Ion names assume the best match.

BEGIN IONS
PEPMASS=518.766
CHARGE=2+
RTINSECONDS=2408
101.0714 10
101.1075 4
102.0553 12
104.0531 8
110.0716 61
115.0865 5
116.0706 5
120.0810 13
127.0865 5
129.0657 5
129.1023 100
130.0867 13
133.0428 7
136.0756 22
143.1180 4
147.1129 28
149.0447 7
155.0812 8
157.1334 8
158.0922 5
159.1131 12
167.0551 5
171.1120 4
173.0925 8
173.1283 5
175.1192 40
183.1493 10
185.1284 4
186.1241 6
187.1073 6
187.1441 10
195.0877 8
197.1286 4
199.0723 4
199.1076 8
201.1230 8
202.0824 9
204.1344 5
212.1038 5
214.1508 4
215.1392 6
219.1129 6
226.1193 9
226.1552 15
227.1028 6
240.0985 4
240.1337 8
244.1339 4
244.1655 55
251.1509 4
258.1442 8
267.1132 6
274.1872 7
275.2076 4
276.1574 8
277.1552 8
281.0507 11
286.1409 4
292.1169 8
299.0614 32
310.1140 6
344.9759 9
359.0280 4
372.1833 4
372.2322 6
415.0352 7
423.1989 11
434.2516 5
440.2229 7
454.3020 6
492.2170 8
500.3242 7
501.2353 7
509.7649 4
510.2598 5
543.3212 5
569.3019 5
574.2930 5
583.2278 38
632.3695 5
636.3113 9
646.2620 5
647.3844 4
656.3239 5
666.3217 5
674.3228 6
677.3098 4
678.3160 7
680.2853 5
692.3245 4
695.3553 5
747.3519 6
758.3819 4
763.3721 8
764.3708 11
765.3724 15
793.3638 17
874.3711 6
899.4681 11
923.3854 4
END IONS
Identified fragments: 129.10 y1-H2O, 110.07 Imm-H, 244.17 y2, 583.23 b5, 147.11 y1, 793.36 b7, 765.37 a7, 226.16 y2-H2O, 130.09 y1-NH3, 899.47 y8, 423.20 b4, 195.09 b2, 292.12 b5++, 133.04 Imm-C(cam), 310.11 b3, 454.30 y4, 212.10 b4++, 510.26 precursor-NH3++, 680.29 b6, 509.76 precursor-H2O++, 286.14 internal-GDI, 101.11 Imm-K
Match: HGDIC[+57.0215]PLPK - 0.99
Elemental formula: C45H73N13O13S | Monoisotopic mass: 1035.5172 Da | Matched intensity: 42% | Cleavages seen: 8 of 8 | Neutral mass: 1035.517 Da

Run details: Species sampled: Dreissena rostriformis bugensis. Recorded for this sample: material: digestive gland. The proteins had been digested by trypsin. The instrument in this experiment was Q Exactive HF-X.